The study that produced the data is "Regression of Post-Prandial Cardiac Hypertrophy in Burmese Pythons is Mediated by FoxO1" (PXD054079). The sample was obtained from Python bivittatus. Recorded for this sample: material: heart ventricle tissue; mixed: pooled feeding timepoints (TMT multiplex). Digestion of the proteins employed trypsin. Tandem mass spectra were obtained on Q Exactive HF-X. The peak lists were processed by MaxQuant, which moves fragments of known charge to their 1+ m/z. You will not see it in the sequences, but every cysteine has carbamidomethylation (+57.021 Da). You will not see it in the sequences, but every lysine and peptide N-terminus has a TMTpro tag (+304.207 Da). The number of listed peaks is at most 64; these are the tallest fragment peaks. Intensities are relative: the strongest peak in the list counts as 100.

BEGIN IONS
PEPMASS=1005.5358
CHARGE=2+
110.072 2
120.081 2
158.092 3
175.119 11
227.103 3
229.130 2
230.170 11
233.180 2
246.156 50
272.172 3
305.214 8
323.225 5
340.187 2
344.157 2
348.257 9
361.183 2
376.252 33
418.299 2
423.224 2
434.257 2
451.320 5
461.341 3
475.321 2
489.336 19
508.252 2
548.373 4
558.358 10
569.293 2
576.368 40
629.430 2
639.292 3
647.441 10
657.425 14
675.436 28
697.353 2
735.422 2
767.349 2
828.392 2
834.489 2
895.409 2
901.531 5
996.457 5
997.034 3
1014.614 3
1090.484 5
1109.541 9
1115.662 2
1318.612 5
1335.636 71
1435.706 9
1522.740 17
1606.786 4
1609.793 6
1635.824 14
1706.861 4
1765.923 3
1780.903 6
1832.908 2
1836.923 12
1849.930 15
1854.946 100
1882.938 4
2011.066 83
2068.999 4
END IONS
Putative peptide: ALSVPELTQQMFDAR
Probability correct: 99%
Close rivals: none
Calculated mass: 2009.0577 Da
Intensity explained: 52%
Bond coverage: 13 of 14
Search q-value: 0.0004
Protein: Tubulin beta chain (LOC103064212, A0A9F2W9L4)
Taxon: Python bivittatus
Order not fixed by the main ion series: P5-E6
What each peak is: Imm-F 120.08 | y1-NH3 158.09 | y1 175.12 | int(PE) 227.10 | y2-NH3 229.13 | y2 246.16 | tag ion 305.21 | int(PEL) 340.19 | y3-NH3 344.16 | a1 348.26 | y3 361.18 | b1 376.25 | a2 461.34 | b2 489.34 | y4 508.25 | a3 548.37 | b3-H2O 558.36 | int(PELTQ) 569.29 | b3 576.37 | y5 639.29 | a4 647.44 | b4-H2O 657.43 | b4 675.44 | int(PELTQQ) 697.35 | y6 767.35 | y7 895.41 | b6 901.53 | y8 996.46 | b7 1014.61 | y9 1109.54 | b8 1115.66 | y11-NH3 1318.61 | y11 1335.64